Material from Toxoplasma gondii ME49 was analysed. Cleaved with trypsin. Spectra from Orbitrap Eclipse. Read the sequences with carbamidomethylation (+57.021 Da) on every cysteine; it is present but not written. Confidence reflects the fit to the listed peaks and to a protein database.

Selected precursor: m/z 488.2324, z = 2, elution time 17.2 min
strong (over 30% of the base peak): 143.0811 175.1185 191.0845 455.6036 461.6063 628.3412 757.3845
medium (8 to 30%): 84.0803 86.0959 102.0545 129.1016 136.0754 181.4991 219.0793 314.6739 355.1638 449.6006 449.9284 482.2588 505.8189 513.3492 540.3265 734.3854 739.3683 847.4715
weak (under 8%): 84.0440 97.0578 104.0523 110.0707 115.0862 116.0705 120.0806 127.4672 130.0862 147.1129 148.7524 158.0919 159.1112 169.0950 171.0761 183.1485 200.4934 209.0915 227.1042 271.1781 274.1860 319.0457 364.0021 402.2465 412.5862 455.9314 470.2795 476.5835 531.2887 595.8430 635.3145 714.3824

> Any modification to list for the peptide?
Nope.

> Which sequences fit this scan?
SMEPEQVR
Confidence: 99%

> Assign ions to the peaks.
| m/z | ion |
|---|---|
| 84.0440 | imm E-H2O |
| 102.0545 | imm E |
| 104.0523 | imm M |
| 158.0919 | y1-NH3 |
| 175.1185 | y1 |
| 191.0845 | a2 |
| 219.0793 | b2 |
| 274.1860 | y2 |
| 314.6739 | y5^2+ |
| 355.1638 | PEQ internal |
| 402.2465 | y3 |
| 531.2887 | y4 |
| 628.3412 | y5 |
| 739.3683 | y6-H2O |
| 757.3845 | y6 |